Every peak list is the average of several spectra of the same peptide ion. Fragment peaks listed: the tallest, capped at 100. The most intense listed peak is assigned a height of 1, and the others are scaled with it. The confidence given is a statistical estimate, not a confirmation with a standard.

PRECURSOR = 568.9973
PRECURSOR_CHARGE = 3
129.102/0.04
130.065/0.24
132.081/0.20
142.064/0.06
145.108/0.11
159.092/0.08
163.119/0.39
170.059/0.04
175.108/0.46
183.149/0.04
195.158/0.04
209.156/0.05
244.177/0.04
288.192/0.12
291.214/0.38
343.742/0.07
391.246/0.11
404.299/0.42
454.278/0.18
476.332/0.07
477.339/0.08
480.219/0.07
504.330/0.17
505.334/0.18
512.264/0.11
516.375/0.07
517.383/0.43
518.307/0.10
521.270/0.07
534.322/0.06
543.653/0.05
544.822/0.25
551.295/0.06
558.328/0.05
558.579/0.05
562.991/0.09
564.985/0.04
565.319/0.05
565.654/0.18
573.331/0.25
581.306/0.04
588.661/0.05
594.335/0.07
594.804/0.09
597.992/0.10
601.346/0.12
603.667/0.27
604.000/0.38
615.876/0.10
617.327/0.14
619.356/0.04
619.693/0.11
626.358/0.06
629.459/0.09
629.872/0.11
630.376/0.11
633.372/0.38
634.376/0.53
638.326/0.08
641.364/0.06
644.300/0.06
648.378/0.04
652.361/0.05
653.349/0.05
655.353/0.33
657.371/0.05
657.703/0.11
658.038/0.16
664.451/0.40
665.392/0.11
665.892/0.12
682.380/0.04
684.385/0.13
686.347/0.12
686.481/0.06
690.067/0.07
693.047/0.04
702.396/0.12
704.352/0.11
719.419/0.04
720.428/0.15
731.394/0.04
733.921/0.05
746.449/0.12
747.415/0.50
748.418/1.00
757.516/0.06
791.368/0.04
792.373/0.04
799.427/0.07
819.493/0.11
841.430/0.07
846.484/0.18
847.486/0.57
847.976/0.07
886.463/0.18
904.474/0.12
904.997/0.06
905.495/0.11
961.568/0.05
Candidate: [iTRAQ4plex]-ETIESLSHFILK[iTRAQ4plex]
Chance of being right: 0.99
Modified residues: an iTRAQ 4-plex tag on the N-terminus and an iTRAQ 4-plex tag on K12
Bond coverage: 8 of 11
Ion assignments:
145.11	cleaved tag
291.21	y1
404.30	y2
512.26	b8-H2O^2+
517.38	y3
521.27	b8^2+
562.99	parent-H2O^3+
594.80	b9^2+
617.33	b4
664.45	y4
665.89	y10^2+
686.35	b5-H2O
704.35	b5
799.43	b6-H2O
886.46	b7-H2O
904.47	b7

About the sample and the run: The sample was prepared from Plasmodium falciparum. Fragmentation: HCD.